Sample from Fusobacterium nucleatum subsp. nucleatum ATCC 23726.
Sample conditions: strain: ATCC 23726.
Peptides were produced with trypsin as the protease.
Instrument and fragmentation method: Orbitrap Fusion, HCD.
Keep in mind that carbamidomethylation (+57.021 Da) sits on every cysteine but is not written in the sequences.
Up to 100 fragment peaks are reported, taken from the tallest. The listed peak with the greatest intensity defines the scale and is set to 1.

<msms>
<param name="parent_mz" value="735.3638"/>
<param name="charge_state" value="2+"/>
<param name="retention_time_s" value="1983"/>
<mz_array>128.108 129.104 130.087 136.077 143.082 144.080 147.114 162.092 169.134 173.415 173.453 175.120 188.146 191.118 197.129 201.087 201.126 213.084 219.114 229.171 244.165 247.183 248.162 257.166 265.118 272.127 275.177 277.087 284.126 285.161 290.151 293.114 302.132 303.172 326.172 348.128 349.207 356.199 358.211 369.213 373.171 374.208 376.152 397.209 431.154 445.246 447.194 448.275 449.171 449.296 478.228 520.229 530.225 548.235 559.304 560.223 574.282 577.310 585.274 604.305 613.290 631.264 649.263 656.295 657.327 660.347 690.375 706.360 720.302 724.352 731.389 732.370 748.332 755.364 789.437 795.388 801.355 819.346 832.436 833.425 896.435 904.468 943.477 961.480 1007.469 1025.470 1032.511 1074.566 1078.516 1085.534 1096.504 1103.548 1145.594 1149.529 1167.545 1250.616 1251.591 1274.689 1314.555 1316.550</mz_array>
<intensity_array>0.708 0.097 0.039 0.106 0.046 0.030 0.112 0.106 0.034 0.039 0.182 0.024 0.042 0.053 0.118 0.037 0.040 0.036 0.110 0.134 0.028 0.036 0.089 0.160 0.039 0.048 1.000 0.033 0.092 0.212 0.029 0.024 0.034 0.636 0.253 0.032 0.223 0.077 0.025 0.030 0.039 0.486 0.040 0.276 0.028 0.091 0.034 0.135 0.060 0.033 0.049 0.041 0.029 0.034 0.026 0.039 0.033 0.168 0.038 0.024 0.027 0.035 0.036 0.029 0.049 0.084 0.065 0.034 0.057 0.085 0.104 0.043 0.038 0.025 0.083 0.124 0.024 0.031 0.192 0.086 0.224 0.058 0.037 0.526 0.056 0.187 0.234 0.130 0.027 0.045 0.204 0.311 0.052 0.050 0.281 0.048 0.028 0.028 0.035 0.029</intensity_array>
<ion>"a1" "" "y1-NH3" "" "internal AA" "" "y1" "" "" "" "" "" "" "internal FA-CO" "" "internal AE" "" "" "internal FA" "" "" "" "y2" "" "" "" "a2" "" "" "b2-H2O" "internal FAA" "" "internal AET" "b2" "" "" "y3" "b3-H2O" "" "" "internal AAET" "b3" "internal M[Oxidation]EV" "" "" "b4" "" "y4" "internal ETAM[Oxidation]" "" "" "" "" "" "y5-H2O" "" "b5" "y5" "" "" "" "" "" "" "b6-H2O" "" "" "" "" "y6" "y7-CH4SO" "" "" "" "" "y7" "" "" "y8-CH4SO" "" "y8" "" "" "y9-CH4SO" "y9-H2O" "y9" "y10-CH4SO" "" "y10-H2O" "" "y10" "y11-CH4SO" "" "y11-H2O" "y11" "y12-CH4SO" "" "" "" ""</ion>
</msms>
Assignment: [Acetyl]-LFAAETAM[Oxidation]EVTTK
Confidence in the match: 0.80